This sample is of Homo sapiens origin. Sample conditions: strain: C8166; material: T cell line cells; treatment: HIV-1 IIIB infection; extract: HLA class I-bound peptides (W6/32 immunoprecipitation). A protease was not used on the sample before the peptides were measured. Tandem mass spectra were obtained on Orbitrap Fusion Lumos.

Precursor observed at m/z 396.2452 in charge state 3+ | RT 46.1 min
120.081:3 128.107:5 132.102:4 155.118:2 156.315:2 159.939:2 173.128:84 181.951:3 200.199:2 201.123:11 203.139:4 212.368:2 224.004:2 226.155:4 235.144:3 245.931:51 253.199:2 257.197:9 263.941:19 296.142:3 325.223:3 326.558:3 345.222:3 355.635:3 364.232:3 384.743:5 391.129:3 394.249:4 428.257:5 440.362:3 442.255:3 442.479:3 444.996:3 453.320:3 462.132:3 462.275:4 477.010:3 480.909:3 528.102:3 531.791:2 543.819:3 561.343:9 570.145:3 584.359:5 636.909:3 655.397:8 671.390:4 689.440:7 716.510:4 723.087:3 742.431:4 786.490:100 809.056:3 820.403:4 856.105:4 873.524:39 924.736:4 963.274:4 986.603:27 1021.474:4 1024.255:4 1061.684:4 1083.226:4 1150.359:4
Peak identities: 132.102: y1, 173.128: a2, 201.123: b2, 203.139: y2, 226.155: PK internal, 325.223: PKV internal, 345.222: y6++, 428.257: y8-H2O++, 453.320: PKVK internal, 462.275: y4, 561.343: y5, 584.359: PKVKM internal, 655.397: PKVKMA internal, 689.440: y6, 786.490: y7, 873.524: y8, 986.603: y9
Assignment: SIISPKVKMAL (near certain)
PTMs: none; Molecular formula: C54H99N13O14S; Calculated monoisotopic mass: 1185.7155 Da; Mass error: -1.5 ppm; Share of listed intensity explained: 59%; Backbone bonds with an ion: 8 of 10; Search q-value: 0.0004; From protein: Double-strand-break repair protein rad21 homolog (RAD21, O60216); Protein positions: 43-53; Species: Homo sapiens; Precursor neutral mass: 1185.714 Da